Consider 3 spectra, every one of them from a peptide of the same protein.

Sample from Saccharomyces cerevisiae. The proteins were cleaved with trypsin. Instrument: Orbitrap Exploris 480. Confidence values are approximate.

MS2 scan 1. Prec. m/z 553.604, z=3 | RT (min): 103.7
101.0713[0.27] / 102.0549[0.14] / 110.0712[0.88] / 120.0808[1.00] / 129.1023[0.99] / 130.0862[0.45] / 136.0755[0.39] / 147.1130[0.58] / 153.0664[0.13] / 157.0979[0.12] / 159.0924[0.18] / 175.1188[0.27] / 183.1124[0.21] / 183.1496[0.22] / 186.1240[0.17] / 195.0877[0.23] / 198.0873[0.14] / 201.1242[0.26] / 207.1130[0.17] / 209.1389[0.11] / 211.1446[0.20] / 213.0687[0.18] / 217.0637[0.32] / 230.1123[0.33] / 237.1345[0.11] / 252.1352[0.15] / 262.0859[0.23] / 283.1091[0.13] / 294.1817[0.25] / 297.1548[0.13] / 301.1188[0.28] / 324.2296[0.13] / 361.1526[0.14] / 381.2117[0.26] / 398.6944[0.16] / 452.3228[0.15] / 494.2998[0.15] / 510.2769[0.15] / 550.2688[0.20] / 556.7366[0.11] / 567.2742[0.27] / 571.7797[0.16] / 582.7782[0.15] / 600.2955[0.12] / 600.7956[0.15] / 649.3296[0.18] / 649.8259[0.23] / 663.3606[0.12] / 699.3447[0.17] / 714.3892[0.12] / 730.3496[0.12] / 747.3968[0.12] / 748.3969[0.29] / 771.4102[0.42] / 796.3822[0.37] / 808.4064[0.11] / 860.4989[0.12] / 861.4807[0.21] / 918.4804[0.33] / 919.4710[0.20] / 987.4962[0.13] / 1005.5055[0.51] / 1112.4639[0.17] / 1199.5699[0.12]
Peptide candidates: {"M[Oxidation]NVVGHSFGGYLSFK": "high, 99%"}
What each peak is:
Imm-H	110.0712
Imm-F	120.0808
y1-H2O+	129.1023
y1-NH3+	130.0862
Imm-Y	136.0755
y1+	147.1130
VG internal	157.0979
LS-H2O internal	183.1124
GH internal	195.0877
b2-CH4SO+	198.0873
LS internal	201.1242
b2+	262.0859
y2+	294.1817
b3-CH4SO+	297.1548
b3+	361.1526
y3+	381.2117
y4+	494.2998
y10++	571.7797
y11++	600.2955
y11++ isotope	600.7956
y12++	649.8259
y6+	714.3892
y7+	771.4102
y8+	918.4804
y9-H2O+	987.4962
y9+	1005.5055
y11+	1199.5699

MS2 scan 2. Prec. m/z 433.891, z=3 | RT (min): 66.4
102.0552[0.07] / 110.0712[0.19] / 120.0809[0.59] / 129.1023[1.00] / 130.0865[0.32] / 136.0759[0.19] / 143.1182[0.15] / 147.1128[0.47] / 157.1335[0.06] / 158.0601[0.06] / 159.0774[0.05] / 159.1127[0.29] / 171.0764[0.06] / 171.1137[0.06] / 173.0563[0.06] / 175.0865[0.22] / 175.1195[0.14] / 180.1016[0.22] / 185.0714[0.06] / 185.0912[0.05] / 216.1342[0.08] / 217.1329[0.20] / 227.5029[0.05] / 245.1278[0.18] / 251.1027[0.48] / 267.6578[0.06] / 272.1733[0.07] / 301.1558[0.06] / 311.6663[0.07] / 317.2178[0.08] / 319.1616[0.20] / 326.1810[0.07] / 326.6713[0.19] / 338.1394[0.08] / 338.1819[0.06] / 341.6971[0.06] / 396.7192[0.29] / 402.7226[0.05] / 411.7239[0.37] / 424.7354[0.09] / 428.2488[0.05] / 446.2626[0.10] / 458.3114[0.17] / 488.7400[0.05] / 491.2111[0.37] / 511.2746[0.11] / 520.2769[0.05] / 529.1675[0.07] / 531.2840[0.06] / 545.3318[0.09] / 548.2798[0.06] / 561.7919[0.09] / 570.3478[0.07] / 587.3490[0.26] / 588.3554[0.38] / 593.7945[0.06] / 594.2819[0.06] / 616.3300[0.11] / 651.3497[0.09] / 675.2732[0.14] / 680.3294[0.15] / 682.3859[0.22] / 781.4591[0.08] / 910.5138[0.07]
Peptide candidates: {"IM[Oxidation]EEVHVEGIK": "high, 99%"}
What each peak is:
Imm-E	102.0552
Imm-H	110.0712
y1-H2O+	129.1023
y1-NH3+	130.0865
y1+	147.1128
y3++	159.1127
y3+	317.2178
y6++	341.6971
y4-H2O+	428.2488
y4+	446.2626
y9-H2O++	511.2746
y9++	520.2769
y5+	545.3318
y10-CH4SO++	561.7919
y10++	593.7945
y6+	682.3859
y7+	781.4591
y8+	910.5138

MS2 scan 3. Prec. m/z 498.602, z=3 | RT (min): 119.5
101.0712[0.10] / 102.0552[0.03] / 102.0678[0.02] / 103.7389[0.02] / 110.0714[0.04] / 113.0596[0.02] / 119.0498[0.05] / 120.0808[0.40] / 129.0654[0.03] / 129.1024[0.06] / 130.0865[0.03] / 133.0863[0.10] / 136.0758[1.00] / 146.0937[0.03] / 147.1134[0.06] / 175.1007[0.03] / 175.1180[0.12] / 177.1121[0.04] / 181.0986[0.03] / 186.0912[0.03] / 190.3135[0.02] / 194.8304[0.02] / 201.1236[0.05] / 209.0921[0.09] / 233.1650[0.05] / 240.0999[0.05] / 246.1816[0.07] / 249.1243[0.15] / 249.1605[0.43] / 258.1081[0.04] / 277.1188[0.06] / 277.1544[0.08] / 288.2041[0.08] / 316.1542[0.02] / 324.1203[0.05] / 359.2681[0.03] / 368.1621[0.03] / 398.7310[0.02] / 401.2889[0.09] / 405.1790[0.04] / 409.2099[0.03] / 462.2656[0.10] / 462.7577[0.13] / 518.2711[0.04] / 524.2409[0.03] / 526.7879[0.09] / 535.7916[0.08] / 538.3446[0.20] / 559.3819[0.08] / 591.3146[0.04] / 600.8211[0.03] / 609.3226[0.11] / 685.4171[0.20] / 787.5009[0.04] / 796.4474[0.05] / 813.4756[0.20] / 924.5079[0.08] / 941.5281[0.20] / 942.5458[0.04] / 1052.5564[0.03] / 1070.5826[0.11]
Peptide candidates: {"YLFEQQFHILR": "high, 99%"}
What each peak is:
Imm-Q	101.0712
Imm-E	102.0552
Imm-H	110.0714
Imm-F	120.0808
Imm-Y	136.0758
y1+	175.1180
EQ-H2O internal	240.0999
FE-CO internal	249.1243
a2+	249.1605
EQ internal	258.1081
FE internal	277.1188
b2+	277.1544
y2+	288.2041
y6-NH3++	398.7310
y3+	401.2889
FEQ internal	405.1790
y7-NH3++	462.7577
y8-H2O++	526.7879
y8++	535.7916
y4+	538.3446
y9-NH3++	600.8211
y9++	609.3226
y5+	685.4171
y6-NH3+	796.4474
y6+	813.4756
y7-NH3+	924.5079
y7+	941.5281
y8-H2O+	1052.5564
y8+	1070.5826

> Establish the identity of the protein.
Protein ECM18 (ECM18, Q04623).

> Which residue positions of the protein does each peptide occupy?
IMEEVHVEGIK (93-103), MNVVGHSFGGYLSFK (230-244), YLFEQQFHILR (302-312).

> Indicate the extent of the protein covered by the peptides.
Coverage: 37 of 453 residues, 8%.